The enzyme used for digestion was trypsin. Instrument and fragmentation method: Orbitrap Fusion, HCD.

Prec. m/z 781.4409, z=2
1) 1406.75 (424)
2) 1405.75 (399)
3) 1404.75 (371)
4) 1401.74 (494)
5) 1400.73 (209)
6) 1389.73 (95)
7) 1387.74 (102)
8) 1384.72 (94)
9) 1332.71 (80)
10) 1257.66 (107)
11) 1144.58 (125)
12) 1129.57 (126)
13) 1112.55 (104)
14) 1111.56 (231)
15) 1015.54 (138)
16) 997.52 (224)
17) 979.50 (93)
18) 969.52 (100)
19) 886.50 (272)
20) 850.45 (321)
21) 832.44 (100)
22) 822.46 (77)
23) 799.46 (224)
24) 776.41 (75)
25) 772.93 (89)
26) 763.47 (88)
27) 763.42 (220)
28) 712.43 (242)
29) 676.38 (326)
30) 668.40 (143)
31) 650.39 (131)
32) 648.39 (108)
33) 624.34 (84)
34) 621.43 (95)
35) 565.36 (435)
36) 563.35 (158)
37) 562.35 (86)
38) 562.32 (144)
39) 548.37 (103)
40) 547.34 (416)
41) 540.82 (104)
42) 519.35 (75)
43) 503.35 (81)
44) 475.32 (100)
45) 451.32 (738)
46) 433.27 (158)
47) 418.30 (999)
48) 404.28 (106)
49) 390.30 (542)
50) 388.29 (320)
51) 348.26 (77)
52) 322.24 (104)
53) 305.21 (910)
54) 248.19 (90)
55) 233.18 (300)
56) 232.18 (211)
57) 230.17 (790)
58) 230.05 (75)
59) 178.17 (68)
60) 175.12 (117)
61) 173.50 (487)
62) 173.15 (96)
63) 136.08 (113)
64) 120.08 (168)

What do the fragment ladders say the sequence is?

Precursor record: m/z 781.4409 | charge 2+ | neutral mass 1560.867 Da.

y series, C-terminal end first, starting from the mass of water plus a proton (19.018):
y1 451.32: +432.30 = K(+304.21)
y2 565.36: +114.04 = N
y3 712.43: +147.07 = F
y4 799.46: +87.03 = S
y5 886.50: +87.04 = S
y6 1015.54: +129.04 = E
y7 1144.58: +129.04 = E
Remaining mass between the last y ion and MH+: 417.29 = L/I with the terminal +304.21

b ions: N-terminus first, starting mass one proton (1.007):
b1 418.30: +417.29 = L/I with the terminal +304.21
b2 547.34: +129.04 = E
b3 676.38: +129.04 = E
b4 763.42: +87.04 = S
b5 850.45: +87.03 = S
b6 997.52: +147.07 = F
b7 1111.56: +114.04 = N
From the end of the b ladder to the whole peptide (MH+, less water): 432.30 = K(+304.21)

The matching peptide is [TMTpro]-LEESSFNK[TMTpro]; 1560.864 Da is its calculated mass. The mass differences alone cannot distinguish L from I.

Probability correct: 0.99
Peak annotations:
ion	m/z
y1	451.32
y2	565.36
y3	712.43
y4	799.46
y5	886.50
y6	1015.54
y7	1144.58
b1	418.30
b2	547.34
b3	676.38
b4	763.42
b5	850.45
b6	997.52
b7	1111.56
b5-H2O	832.44
b6-H2O	979.50
a1	390.30
a2	519.35
a3	648.39
a5	822.46
a6	969.52
p-NH3 2+	772.93
immonium F	120.08
intact tag	305.21